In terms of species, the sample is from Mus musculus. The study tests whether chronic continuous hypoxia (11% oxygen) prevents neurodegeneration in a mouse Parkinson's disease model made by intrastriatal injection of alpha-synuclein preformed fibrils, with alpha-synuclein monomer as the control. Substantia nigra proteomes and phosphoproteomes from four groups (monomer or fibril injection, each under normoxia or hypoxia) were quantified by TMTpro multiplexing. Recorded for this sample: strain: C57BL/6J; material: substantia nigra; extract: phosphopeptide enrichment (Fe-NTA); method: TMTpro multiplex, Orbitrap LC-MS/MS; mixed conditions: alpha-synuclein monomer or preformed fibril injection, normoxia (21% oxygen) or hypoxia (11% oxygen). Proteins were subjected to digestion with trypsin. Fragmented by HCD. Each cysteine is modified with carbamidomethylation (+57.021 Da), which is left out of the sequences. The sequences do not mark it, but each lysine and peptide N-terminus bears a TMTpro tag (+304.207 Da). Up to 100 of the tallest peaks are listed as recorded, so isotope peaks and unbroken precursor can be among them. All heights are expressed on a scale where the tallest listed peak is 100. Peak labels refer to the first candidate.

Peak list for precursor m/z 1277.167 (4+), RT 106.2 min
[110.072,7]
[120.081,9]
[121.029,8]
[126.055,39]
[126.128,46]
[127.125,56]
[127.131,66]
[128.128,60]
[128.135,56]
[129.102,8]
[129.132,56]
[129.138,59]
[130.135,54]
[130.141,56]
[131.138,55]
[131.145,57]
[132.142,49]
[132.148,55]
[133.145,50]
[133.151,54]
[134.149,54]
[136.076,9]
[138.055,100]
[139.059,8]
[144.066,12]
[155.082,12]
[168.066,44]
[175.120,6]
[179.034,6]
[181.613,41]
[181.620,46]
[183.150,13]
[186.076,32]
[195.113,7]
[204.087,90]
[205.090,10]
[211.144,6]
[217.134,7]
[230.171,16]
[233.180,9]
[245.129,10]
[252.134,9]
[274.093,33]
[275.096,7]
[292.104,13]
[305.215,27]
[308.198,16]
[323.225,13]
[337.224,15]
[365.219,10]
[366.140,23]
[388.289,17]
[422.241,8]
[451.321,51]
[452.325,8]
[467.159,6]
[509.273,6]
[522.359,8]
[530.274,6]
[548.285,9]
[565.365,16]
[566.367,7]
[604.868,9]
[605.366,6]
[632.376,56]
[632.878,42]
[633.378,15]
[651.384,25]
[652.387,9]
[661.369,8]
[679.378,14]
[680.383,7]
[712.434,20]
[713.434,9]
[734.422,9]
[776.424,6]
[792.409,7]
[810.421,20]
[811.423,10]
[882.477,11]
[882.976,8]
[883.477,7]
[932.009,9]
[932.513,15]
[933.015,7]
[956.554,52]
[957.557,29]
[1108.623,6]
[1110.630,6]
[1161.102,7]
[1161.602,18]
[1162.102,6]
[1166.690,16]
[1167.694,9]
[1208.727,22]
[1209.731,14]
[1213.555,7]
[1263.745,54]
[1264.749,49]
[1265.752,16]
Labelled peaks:
451.321  y1
565.365  y2
712.434  y3
956.554  y5
1166.690  y7
1263.745  y8
632.376  y8^2
776.424  b4
1208.727  b5
604.868  b5^2
882.477  b10^2
932.009  b11^2
1161.102  b16-H3PO4^2
252.134  internal PGP
308.198  internal PPL
365.219  internal IPGP
422.241  internal PGPLG
509.273  internal PGPLGS
120.081  immonium F
305.215  intact tag
126.128  tag reporter
127.125  tag reporter
127.131  tag reporter
128.128  tag reporter
128.135  tag reporter
129.132  tag reporter
129.138  tag reporter
130.135  tag reporter
130.141  tag reporter
131.138  tag reporter
131.145  tag reporter
132.142  tag reporter
132.148  tag reporter
133.145  tag reporter
133.151  tag reporter
134.149  tag reporter
452.325  y1 13C
566.367  y2 13C
605.366  b5^2 13C
632.878  y8^2 13C
633.378  y8^2 13C2
713.434  y3 13C
882.976  b10^2 13C
883.477  b10^2 13C2
932.513  b11^2 13C
933.015  b11^2 13C2
957.557  y5 13C
1161.602  b16-H3PO4^2 13C
1162.102  b16-H3PO4^2 13C2
1167.694  y7 13C
1209.731  b5 13C
1264.749  y8 13C
1265.752  y8 13C2
Peptide matches: {"SQQQKPEEEAVSSSQS[+79.9663]PTATEIPGPLGSGLMPPLPFFNK via the M+2 peak": 0.65, "SQQQKPEEEAVSS[+79.9663]SQSPTATEIPGPLGSGLMPPLPFFNK via the M+2 peak": 0.10, "SQQQKPEEEAVSSS[+79.9663]QSPTATEIPGPLGSGLMPPLPFFNK via the M+2 peak": 0.05}
Neutral mass: 5104.639 Da (M+2 peak)